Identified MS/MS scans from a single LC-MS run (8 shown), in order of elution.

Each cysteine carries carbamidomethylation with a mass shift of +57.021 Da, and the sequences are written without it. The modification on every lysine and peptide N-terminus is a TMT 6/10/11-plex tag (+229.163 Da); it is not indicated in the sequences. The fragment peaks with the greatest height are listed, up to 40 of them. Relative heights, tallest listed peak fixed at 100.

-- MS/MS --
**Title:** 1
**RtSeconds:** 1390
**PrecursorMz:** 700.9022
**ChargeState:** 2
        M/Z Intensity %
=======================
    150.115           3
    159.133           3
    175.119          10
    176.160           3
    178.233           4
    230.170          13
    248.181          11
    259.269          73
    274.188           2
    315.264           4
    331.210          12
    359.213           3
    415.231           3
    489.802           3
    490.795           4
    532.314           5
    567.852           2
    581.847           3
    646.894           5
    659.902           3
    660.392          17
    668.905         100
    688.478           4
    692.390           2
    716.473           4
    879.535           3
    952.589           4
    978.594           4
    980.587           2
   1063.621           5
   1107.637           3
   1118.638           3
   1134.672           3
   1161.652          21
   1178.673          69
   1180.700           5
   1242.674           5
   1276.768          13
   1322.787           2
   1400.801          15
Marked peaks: [(175.119, "y1"), (274.188, "y2"), (359.213, "b1"), (716.473, "b2"), (879.535, "b3"), (980.587, "b4"), (490.795, "b4^2"), (978.594, "y6-64"), (1063.621, "b5-64"), (688.478, "a2"), (952.589, "a4"), (668.905, "prec-64^2"), (692.390, "prec-17^2"), (1400.801, "prec"), (230.170, "intact tag")]
Candidate sequences:
1. EKYTM[+15.9949]VR - fairly high

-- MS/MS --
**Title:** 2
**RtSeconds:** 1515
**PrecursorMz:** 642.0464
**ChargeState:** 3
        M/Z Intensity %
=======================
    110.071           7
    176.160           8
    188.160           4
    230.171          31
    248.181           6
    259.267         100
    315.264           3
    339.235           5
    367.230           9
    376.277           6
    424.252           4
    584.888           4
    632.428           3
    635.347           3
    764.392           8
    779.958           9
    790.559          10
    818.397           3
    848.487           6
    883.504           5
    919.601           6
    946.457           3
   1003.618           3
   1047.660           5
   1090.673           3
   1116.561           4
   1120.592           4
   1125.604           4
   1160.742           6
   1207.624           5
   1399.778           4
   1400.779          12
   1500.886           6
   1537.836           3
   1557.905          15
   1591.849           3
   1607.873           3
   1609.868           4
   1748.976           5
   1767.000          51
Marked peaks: [(376.277, "y1"), (790.559, "y3"), (919.601, "y4"), (1047.660, "y5"), (1160.742, "y6"), (1500.886, "y9"), (1557.905, "y10"), (367.230, "b1"), (424.252, "b2"), (635.347, "b4"), (764.392, "b5"), (1116.561, "b8-18"), (339.235, "a1"), (110.071, "immonium H"), (230.171, "intact tag")]
Candidate sequences:
1. HGPNELQEGKK - high

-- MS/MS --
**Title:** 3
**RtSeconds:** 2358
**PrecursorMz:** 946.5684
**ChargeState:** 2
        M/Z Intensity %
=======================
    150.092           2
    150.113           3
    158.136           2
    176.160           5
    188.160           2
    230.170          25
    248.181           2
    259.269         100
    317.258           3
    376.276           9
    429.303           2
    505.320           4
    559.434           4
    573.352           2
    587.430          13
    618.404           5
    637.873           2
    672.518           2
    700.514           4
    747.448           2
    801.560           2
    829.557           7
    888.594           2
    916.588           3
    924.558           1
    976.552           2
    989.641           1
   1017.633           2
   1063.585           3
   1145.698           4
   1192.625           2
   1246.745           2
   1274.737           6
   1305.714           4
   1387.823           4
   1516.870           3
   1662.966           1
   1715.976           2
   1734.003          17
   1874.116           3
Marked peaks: [(376.276, "y1"), (505.320, "y2"), (618.404, "y3"), (747.448, "y4"), (976.552, "y6"), (1063.585, "y7"), (1192.625, "y8"), (1305.714, "y9"), (587.430, "b1"), (700.514, "b2"), (829.557, "b3"), (916.588, "b4"), (1017.633, "b5"), (1145.698, "b6"), (573.352, "b6^2"), (1274.737, "b7"), (637.873, "b7^2"), (1387.823, "b8"), (1516.870, "b9"), (559.434, "a1"), (672.518, "a2"), (801.560, "a3"), (888.594, "a4"), (989.641, "a5"), (1246.745, "a7"), (230.170, "intact tag")]
Candidate sequences:
1. KIESTQELEK - high

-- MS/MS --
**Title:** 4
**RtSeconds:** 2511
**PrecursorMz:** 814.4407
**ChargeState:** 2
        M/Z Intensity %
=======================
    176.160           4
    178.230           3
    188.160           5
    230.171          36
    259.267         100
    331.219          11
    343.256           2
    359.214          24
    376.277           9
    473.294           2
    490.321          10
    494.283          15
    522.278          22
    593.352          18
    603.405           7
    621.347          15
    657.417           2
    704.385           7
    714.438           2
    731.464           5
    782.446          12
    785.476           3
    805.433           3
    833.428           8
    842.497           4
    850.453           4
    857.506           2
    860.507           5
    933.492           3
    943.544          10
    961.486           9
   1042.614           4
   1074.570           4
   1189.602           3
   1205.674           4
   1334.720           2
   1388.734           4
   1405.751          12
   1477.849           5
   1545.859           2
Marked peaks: [(376.277, "y1"), (490.321, "y2"), (603.405, "y3"), (731.464, "y4"), (860.507, "y5"), (359.214, "b1"), (522.278, "b2"), (621.347, "b3"), (473.294, "y2-17"), (714.438, "y4-17"), (842.497, "y5-18"), (943.544, "y6-64"), (1042.614, "y7-64"), (1205.674, "y8-64"), (704.385, "b4-64"), (833.428, "b5-64"), (961.486, "b6-64"), (1074.570, "b7-64"), (331.219, "a1"), (494.283, "a2"), (593.352, "a3"), (782.446, "prec-64^2"), (805.433, "prec-18^2"), (230.171, "intact tag")]
Candidate sequences:
1. EYVM[+15.9949]EQLNK - high

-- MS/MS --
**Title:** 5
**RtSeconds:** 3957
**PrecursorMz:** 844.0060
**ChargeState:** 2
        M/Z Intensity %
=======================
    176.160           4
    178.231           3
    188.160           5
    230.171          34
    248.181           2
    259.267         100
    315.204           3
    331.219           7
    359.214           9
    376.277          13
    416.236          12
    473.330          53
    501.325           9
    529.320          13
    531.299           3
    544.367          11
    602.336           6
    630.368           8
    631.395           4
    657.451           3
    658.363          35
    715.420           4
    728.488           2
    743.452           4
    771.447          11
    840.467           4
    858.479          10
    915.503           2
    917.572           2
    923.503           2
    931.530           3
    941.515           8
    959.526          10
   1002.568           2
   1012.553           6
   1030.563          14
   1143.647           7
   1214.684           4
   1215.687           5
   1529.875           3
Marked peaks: [(376.277, "y1"), (473.330, "y2"), (544.367, "y3"), (657.451, "y4"), (728.488, "y5"), (359.214, "b1"), (416.236, "b2"), (529.320, "b3"), (658.363, "b4"), (771.447, "b5"), (858.479, "b6"), (959.526, "b7"), (1030.563, "b8"), (1143.647, "b9"), (1214.684, "b10"), (840.467, "b6-18"), (941.515, "b7-18"), (1012.553, "b8-18"), (331.219, "a1"), (501.325, "a3"), (630.368, "a4"), (743.452, "a5"), (931.530, "a7"), (1002.568, "a8"), (230.171, "intact tag"), (1215.687, "b10 isotope")]
Candidate sequences:
1. EGLEISTALAPK - high

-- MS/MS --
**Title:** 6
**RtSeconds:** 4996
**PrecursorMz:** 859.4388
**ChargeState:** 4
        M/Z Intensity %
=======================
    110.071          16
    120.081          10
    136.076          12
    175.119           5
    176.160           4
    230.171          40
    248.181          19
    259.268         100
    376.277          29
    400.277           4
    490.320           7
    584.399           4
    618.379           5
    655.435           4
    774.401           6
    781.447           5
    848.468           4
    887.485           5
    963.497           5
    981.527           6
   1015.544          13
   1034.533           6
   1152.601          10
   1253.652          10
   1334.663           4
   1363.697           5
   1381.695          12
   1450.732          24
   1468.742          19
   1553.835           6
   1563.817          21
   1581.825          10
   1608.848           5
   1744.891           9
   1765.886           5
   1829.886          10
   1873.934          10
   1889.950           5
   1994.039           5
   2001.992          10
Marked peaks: [(376.277, "y1"), (490.320, "y2"), (618.379, "y3"), (848.468, "y5"), (963.497, "y6"), (1034.533, "y7"), (774.401, "b4"), (887.485, "b5"), (1015.544, "b6"), (1152.601, "b7"), (1253.652, "b8"), (1468.742, "b10"), (1581.825, "b11"), (1744.891, "b12"), (1873.934, "b13"), (2001.992, "b14"), (1363.697, "b9-18"), (1450.732, "b10-18"), (1563.817, "b11-18"), (1553.835, "a11"), (110.071, "immonium H"), (136.076, "immonium Y"), (230.171, "intact tag")]
Candidate sequences:
1. WTQELQHTQSIYEQISQAADTEQNK - high

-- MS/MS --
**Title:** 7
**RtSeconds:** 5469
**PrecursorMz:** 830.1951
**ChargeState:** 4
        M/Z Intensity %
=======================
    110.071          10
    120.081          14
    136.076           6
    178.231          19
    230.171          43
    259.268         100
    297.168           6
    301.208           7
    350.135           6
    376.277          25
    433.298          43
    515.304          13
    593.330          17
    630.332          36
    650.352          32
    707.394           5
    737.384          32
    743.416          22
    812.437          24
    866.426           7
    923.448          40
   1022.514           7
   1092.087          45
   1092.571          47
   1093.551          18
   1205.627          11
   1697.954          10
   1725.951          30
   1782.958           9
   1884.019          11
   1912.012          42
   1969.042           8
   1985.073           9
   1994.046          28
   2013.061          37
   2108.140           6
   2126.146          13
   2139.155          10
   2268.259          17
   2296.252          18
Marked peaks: [(376.277, "y1"), (433.298, "y2"), (593.330, "y3"), (297.168, "y3^2"), (650.352, "y4"), (737.384, "y5"), (866.426, "y6"), (923.448, "y7"), (1022.514, "y8"), (301.208, "b1"), (515.304, "b3"), (630.332, "b4"), (743.416, "b5"), (1205.627, "b9"), (1725.951, "b11"), (1782.958, "b12"), (1912.012, "b13"), (2013.061, "b14"), (2126.146, "b15"), (1092.087, "b16^2"), (2296.252, "b17"), (812.437, "b6-18"), (2108.140, "b15-18"), (1697.954, "a11"), (1884.019, "a13"), (1985.073, "a14"), (2268.259, "a17"), (350.135, "SFD internal"), (707.394, "YKGE internal"), (120.081, "immonium F"), (136.076, "immonium Y"), (230.171, "intact tag")]
Candidate sequences:
1. AVDDLSFDIYKGETLGLVGESGCGK - high

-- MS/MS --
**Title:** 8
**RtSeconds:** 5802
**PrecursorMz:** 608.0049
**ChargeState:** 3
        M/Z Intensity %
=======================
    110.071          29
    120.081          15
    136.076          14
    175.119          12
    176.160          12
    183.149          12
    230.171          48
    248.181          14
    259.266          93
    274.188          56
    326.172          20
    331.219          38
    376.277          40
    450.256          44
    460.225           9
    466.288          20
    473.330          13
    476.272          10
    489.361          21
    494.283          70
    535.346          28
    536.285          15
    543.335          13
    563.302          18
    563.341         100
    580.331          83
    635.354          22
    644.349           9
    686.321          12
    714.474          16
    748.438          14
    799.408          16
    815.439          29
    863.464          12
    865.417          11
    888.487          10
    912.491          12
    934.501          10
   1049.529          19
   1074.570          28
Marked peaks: [(175.119, "y1"), (274.188, "y2"), (536.285, "y4"), (635.354, "y5"), (748.438, "y6"), (863.464, "y7"), (934.501, "y8"), (1049.529, "y9"), (450.256, "b2"), (563.341, "b3"), (1074.570, "b8"), (535.346, "a3"), (326.172, "PID internal"), (120.081, "immonium F"), (136.076, "immonium Y"), (230.171, "intact tag")]
Candidate sequences:
1. YGIPIDADLVFDVR - high

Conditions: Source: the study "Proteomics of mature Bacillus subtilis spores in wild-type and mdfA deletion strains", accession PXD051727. The sample under study is from Bacillus subtilis PY79. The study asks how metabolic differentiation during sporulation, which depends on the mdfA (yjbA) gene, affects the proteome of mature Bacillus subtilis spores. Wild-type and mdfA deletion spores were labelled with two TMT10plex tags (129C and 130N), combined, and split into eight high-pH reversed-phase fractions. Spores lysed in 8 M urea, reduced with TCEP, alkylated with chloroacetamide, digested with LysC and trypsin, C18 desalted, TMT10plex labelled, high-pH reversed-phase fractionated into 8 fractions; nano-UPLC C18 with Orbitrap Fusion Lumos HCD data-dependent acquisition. Conditions of this sample: strain: PY79; material: mature spores; extract: high pH reversed-phase peptide fraction; fraction: 4. The proteins had been digested by trypsin.